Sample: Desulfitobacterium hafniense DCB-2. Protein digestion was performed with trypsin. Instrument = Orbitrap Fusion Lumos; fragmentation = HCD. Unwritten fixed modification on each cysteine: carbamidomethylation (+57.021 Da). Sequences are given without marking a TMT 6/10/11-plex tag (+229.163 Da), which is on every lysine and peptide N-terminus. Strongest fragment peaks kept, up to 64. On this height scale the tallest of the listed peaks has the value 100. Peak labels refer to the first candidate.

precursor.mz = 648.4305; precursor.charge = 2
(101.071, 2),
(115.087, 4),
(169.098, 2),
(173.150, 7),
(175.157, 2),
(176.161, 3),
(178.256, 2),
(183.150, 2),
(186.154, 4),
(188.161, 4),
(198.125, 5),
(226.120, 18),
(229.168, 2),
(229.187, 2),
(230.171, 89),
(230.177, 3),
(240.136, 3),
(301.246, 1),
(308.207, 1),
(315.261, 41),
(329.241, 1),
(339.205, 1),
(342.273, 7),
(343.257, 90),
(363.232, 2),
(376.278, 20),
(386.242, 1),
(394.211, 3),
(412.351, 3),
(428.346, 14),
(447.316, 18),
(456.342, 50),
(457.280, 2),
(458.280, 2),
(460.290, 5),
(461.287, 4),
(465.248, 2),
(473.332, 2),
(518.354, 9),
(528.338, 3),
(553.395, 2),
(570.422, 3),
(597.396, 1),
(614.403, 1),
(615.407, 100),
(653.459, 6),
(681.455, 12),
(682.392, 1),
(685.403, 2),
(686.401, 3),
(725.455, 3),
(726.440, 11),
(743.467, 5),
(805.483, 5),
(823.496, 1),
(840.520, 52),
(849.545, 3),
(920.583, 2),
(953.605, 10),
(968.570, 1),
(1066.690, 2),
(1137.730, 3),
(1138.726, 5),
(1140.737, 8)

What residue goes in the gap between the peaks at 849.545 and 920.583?
gap=71.038; residue=alanine (A); residue mass=71.037

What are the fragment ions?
[(376.278, "y1"), (447.316, "y2"), (518.354, "y3"), (615.407, "y4"), (308.207, "y4²⁺"), (743.467, "y5"), (840.520, "y6"), (953.605, "y7"), (343.257, "b1"), (456.342, "b2"), (553.395, "b3"), (681.455, "b4"), (849.545, "b6"), (920.583, "b7"), (597.396, "y4-H2O"), (726.440, "y5-NH3"), (823.496, "y6-NH3"), (315.261, "a1"), (428.346, "a2"), (653.459, "a4"), (169.098, "internal PA"), (198.125, "internal PQ-CO"), (226.120, "internal PQ"), (240.136, "internal PAA"), (339.205, "internal LPQ"), (394.211, "internal PQPA"), (465.248, "internal PQPAA"), (101.071, "imm Q"), (230.171, "intact tag")]

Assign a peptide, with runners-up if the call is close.
LLPQPAAK, very strong

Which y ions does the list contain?
y1, y2, y3, y4, y5, y6 and y7.